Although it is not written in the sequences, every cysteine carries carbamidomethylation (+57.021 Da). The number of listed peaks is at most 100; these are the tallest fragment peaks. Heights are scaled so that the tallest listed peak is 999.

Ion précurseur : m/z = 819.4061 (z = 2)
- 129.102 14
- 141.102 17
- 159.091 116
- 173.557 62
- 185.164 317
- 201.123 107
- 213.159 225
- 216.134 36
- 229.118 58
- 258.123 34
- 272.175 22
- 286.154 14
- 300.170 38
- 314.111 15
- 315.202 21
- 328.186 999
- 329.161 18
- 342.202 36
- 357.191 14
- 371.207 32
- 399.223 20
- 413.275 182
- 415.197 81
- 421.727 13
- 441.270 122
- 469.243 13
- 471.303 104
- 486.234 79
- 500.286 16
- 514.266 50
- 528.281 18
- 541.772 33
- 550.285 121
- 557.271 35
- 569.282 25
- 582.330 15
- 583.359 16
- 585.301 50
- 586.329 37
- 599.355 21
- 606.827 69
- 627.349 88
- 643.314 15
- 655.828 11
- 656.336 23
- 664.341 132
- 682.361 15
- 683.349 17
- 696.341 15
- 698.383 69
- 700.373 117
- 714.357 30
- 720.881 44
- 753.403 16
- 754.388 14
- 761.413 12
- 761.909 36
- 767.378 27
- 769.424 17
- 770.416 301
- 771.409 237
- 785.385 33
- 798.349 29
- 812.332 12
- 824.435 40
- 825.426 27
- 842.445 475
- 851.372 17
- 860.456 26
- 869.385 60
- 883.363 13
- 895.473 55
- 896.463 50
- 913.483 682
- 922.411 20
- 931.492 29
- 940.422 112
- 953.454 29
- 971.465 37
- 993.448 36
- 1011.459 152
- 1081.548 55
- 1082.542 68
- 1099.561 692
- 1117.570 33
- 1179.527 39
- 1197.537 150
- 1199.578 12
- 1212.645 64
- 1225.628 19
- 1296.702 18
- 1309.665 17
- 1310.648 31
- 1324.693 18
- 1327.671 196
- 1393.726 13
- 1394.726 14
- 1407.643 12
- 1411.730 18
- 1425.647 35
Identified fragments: 314.111 [y2]; 569.282 [y4]; 798.349 [y6]; 869.385 [y7]; 940.422 [y8]; 1011.459 [y9]; 1197.537 [y10]; 1425.647 [y12]; 213.159 [b2]; 328.186 [b3]; 441.270 [b4]; 627.349 [b5]; 698.383 [b6]; 769.424 [b7]; 1225.628 [b11]; 1324.693 [b12]; 129.102 [y1-H2O]; 216.134 [y2-H3PO4]; 315.202 [y3-H3PO4]; 471.303 [y4-H3PO4]; 586.329 [y5-H3PO4]; 700.373 [y6-H3PO4]; 771.409 [y7-H3PO4]; 851.372 [y7-H2O]; 842.445 [y8-H3PO4]; 922.411 [y8-H2O]; 421.727 [y8-H3PO4^2+]; 913.483 [y9-H3PO4]; 993.448 [y9-H2O]; 1099.561 [y10-H3PO4]; 1179.527 [y10-H2O]; 550.285 [y10-H3PO4^2+]; 1212.645 [y11-H3PO4]; 606.827 [y11-H3PO4^2+]; 1327.671 [y12-H3PO4]; 1407.643 [y12-H2O]; 664.341 [y12-H3PO4^2+]; 720.881 [y13-H3PO4^2+]; 1393.726 [b13-H3PO4]; 185.164 [a2]; 413.275 [a4]; 599.355 [a5]; 1296.702 [a12]; 770.416 [precursor-H3PO4^2+]; 201.123 [int. ID-CO]; 229.118 [int. ID]; 258.123 [int. WA]; 272.175 [int. IW-CO]; 300.170 [int. IW]; 329.161 [int. WAA]; 342.202 [int. IDI]; 371.207 [int. IWA]; 415.197 [int. DIW]; 486.234 [int. DIWA]; 528.281 [int. IDIW]; 159.091 [imm W]; 1394.726 [b13-H3PO4 isotope]
Peptide: VIDIWAAANDRVS[Phospho]K (0.99)
Modified residues: phosphorylation on S13 | Molecular formula: C69H113N20O24P | Calculated monoisotopic mass: 1636.7974 Da | Precursor mass error: +0.1 ppm | Explained intensity: 85% | Neutral mass: 1636.798 Da | Residues whose order the peaks leave open: V1-I2, N9-D10, S13-K14

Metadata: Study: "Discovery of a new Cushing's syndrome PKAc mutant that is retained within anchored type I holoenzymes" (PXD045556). Species listed for the study: Escherichia coli and Homo sapiens. Experimental condition: material: purified recombinant PKA catalytic subunit; genotype: PKAc W196G; method: nano-LC C18, Orbitrap Fusion, HCD DDA.